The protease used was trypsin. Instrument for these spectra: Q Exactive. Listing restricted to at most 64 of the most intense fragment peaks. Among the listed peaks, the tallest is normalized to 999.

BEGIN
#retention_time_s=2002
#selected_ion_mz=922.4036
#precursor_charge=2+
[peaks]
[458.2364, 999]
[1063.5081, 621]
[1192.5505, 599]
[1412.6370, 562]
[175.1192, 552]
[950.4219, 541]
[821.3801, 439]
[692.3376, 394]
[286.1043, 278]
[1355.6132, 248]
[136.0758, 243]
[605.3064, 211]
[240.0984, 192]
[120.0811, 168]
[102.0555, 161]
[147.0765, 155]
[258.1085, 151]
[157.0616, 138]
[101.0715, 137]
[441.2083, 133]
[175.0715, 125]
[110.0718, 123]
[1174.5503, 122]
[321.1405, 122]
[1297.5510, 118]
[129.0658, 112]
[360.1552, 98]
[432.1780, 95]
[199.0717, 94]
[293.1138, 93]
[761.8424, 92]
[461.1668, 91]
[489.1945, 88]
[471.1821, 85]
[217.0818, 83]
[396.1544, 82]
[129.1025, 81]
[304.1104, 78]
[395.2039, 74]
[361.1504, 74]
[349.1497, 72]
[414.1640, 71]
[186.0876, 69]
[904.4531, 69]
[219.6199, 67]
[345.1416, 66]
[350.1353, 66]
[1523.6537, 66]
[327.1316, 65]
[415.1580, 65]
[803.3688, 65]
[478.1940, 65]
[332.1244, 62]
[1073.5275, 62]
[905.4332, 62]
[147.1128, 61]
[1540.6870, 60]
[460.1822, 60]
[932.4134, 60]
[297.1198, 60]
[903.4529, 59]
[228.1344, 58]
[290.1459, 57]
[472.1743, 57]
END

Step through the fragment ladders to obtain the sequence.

The 2+ precursor ion, m/z 922.4036, has neutral mass 1842.793 Da.

The y ladder begins at 19.018 (water plus a proton) and is read from the C-terminus:
y1 175.1192: +156.1014 = R
y2 290.1459: +115.0267 = D
y4 458.2364: +168.0905 = a mass that would fit A + P
y5 605.3064: +147.0700 = F
y6 692.3376: +87.0312 = S
y7 821.3801: +129.0425 = E
y8 950.4219: +129.0418 = E
y9 1063.5081: +113.0862 = L/I
y10 1192.5505: +129.0424 = E
y11 1355.6132: +163.0627 = Y
y12 1412.6370: +57.0238 = G
y13 1540.6870: +128.0500 = Q
From the last y ion to the intact peptide (MH+): 303.11 = residues not identified by this step

b ions read from the N-terminal end; the starting point is a proton (1.007):
b? 175.0715: +174.0642 = a gap consistent with C(+71.04), or S + S
b? 304.1104: +129.0389 = E
b? 432.1780: +128.0676 = Q
b? 489.1945: +57.0165 = G

Putting the steps together: [gap 174.0642]EQGYELEESF[gap 168.0905]DR. This is not a full sequence. I and L are not distinguished.

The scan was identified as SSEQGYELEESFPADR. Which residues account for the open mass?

SS accounts for the 174.0642 gap (calc. 174.064).
PA accounts for the 168.0905 gap (calc. 168.090).
The peptide's calculated mass is 1842.791 Da.

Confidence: firm, 99%
Fragment ions:
101.0715 → immonium Q
102.0555 → immonium E
120.0811 → immonium F
136.0758 → immonium Y
147.0765 → a2
157.0616 → b2-H2O
175.0715 → b2
175.1192 → y1
186.0876 → int(QG)
199.0717 → int(SE-H2O)
217.0818 → int(SE)
240.0984 → int(EQ-H2O)
258.1085 → int(EQ)
286.1043 → b3-H2O
290.1459 → y2
293.1138 → int(YE)
304.1104 → b3
327.1316 → int(SEQ-H2O)
332.1244 → int(GYE-H2O)
345.1416 → int(SEQ)
349.1497 → int(QGY)
350.1353 → int(GYE)
414.1640 → b4-H2O
432.1780 → b4
441.2083 → y4-NH3
458.2364 → y4
471.1821 → b5-H2O
478.1940 → int(EQGY)
489.1945 → b5
605.3064 → y5
692.3376 → y6
761.8424 → y13-H2O++
803.3688 → y7-H2O
821.3801 → y7
932.4134 → y8-H2O
950.4219 → y8
1063.5081 → y9
1192.5505 → y10
1355.6132 → y11
1412.6370 → y12
1523.6537 → y13-NH3
1540.6870 → y13